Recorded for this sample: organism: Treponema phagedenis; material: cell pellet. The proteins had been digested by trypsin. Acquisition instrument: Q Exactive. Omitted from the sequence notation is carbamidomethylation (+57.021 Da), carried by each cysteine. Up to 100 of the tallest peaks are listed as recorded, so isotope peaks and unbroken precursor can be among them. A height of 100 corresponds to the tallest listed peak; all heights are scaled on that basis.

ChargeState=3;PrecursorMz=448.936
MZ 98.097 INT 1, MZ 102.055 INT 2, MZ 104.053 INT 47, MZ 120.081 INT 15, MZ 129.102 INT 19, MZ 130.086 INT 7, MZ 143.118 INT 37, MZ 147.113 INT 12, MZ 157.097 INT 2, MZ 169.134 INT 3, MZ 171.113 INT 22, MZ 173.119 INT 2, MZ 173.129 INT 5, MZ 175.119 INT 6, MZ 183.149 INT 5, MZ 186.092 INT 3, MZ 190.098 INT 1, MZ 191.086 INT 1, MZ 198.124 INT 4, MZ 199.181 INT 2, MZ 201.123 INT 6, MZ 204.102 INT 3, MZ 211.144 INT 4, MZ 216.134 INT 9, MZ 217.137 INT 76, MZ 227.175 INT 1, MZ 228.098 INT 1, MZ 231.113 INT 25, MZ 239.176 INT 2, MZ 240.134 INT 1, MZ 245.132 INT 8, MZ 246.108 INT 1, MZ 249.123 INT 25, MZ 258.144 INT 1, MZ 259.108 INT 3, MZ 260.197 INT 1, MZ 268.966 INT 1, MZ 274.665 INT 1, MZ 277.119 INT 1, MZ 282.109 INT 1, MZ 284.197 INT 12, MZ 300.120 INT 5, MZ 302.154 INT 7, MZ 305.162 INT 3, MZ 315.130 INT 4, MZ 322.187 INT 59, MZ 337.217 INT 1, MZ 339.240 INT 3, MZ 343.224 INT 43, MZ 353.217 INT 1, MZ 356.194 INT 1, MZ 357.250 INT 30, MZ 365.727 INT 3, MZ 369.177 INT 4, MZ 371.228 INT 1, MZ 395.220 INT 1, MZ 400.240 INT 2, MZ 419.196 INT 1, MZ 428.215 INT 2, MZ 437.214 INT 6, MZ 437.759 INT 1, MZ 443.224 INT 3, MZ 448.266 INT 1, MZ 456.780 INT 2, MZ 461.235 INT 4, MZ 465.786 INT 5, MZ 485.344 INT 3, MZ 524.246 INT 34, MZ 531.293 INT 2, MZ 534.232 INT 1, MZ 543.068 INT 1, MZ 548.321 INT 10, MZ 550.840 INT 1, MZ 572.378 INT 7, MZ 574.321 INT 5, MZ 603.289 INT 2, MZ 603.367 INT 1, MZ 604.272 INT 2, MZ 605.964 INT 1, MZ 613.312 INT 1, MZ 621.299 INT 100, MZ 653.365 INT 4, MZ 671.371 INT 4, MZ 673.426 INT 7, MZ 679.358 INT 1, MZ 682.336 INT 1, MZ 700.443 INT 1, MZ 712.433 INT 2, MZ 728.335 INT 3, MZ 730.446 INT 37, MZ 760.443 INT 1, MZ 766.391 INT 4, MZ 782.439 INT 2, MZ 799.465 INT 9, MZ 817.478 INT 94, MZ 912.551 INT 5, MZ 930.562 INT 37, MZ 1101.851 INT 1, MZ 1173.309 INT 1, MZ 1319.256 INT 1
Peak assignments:
- imm. M, 104.053
- y(1)-H2O, 129.102
- y(1)-NH3, 130.086
- internal LG-CO, 143.118
- y(1), 147.113
- internal LG, 171.113
- internal LS-CO, 173.129
- internal PI-CO, 183.149
- internal SK-H2O, 198.124
- internal IL-CO, 199.181
- internal LS, 201.123
- internal PI, 211.144
- internal SK, 216.134
- a(2), 217.137
- internal IL, 227.175
- internal SGT-H2O, 228.098
- internal LSG-H2O, 240.134
- b(2), 245.132
- internal SGT, 246.108
- internal LSG, 258.144
- y(2), 260.197
- internal LGI, 284.197
- b(3), 302.154
- y(6)^2, 337.217
- y(3)-H2O, 339.240
- y(3), 357.250
- y(7)^2, 365.727
- internal GILS, 371.228
- y(8)-H2O^2, 400.240
- y(9)-H2O^2, 456.780
- y(9)^2, 465.786
- y(4), 485.344
- y(11)^2, 550.840
- y(5), 572.378
- y(6), 673.426
- y(7)-H2O, 712.433
- y(7), 730.446
- y(8)-H2O, 799.465
- y(8), 817.478
- y(9)-H2O, 912.551
- y(9), 930.562
Ranking:
1. MLGILSGTSKPIK (confidence 99%)
Modifications: none; Chemical formula: C60H109N15O17S; Theoretical neutral mass: 1343.7847 Da; Share of listed intensity explained: 56%; Peptide ends: one end was not made by the enzyme; Order not fixed by the main ion series: M1-L2